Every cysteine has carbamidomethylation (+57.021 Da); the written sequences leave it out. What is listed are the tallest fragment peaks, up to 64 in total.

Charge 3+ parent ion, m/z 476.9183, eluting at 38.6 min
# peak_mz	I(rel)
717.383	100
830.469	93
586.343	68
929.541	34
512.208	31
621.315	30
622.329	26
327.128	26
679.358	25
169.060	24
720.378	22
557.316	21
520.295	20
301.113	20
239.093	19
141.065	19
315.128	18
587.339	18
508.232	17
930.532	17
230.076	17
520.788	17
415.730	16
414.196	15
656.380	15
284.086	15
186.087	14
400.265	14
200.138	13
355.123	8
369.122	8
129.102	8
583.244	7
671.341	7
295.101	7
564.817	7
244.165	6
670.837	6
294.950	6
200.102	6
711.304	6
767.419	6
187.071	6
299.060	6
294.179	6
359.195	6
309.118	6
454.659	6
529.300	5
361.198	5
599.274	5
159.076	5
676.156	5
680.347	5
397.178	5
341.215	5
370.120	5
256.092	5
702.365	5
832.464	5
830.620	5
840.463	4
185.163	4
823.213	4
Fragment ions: 717.383 (y5), 830.469 (y6), 586.343 (y4), 929.541 (y7), 622.329 (y10^2), 679.358 (y11^2), 169.060 (b2-NH3), 301.113 (b3), 315.128 (internal-DAQ), 230.076 (internal-ND), 520.788 (y8-NH3^2), 414.196 (internal-DAQV), 284.086 (b3-NH3), 186.087 (b2), 400.265 (y3), 355.123 (b4-NH3), 129.102 (y1-H2O), 671.341 (y11-NH3^2 M+1), 564.817 (y9^2), 244.165 (y2), 670.837 (y11-NH3^2), 200.102 (internal-AQ), 187.071 (internal-DA), 359.195 (y5^2), 529.300 (y8^2), 599.274 (b6), 159.076 (internal-DA-CO), 341.215 (internal-QVL)
Peptide matches:
- ANDAQVLMWRPK (very strong)
PTMs: none; Share of listed intensity explained: 59%; Precursor neutral mass: 1427.733 Da; Order taken from the database: P11-K12

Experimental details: The sample comes from Homo sapiens. Ion dissociation was performed by HCD.